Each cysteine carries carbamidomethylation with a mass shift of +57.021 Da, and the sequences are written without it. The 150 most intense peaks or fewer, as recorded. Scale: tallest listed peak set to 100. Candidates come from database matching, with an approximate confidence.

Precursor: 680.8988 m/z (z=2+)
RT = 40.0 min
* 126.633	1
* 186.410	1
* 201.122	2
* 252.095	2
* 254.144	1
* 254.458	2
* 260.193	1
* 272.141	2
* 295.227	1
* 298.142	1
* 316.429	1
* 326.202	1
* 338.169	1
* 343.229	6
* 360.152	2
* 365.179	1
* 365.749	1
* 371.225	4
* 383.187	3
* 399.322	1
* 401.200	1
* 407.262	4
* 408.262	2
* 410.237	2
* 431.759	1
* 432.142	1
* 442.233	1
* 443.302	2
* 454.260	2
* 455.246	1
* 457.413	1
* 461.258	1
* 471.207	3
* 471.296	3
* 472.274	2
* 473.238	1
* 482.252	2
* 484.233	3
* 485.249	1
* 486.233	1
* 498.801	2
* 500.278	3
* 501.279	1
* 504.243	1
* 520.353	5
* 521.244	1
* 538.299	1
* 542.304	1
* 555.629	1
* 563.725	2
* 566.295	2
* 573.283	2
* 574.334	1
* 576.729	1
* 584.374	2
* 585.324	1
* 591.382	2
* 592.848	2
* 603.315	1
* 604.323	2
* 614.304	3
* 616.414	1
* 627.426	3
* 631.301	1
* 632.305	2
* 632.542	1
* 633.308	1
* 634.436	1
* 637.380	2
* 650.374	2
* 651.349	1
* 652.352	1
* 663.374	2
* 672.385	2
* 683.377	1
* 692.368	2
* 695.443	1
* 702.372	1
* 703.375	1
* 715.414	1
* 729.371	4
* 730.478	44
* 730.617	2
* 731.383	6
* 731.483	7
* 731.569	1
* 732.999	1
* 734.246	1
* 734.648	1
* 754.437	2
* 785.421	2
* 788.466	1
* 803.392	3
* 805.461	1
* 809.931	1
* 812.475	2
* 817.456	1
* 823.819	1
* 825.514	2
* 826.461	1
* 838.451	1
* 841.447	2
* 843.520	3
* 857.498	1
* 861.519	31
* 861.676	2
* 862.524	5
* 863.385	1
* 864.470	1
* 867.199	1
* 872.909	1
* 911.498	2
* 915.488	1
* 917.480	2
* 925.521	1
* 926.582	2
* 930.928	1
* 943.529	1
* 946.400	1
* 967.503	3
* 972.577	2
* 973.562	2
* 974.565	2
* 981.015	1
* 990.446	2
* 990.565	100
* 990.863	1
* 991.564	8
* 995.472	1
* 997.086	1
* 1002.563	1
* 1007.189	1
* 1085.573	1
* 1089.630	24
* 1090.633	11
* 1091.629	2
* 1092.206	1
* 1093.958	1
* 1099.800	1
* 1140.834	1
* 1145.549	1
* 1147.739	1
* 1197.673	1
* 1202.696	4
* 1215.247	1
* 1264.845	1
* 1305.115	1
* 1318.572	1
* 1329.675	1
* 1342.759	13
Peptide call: GTLVEMPLLFLK [99%]
Calculated mass: 1359.7836 Da | Error: -0.4 ppm | Cleavages seen: 8 of 11 | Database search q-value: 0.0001 | From protein: Phospholipase (PDIGIT_LOCUS5390, A0A9W4UDL1) | Protein's organism: Periconia digitata | Neutral mass: 1359.783 Da | Stretches of unproven order: G1-T2, P7-L8, L11-K12
Labelled peaks: 254.144 b3-H2O; 260.193 y2; 343.229 a4; 365.749 y6 2+; 371.225 b4; 407.262 y3; 408.262 y3 13C; 471.296 int(PLLF); 472.274 a5; 473.238 int(LVEM); 482.252 b5-H2O; 500.278 b5; 501.279 b5 13C; 520.353 y4; 584.374 int(PLLFL); 592.848 y10-H2O 2+; 603.315 a6; 616.414 y5-NH3; 631.301 b6; 672.385 precursor-NH3 2+; 730.478 y6; 731.483 y6 13C; 841.447 b8; 861.519 y7; 862.524 y7 13C; 972.577 y8-H2O; 990.565 y8; 991.564 y8 13C; 1089.630 y9; 1090.633 y9 13C; 1091.629 y9 13C2; 1202.696 y10

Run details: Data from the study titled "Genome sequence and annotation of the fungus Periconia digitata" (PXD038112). Taxon: Periconia digitata. Sample details: strain: Y3 (CNCM I-4278); material: mycelium. Digestion was done with trypsin. Run on timsTOF Pro.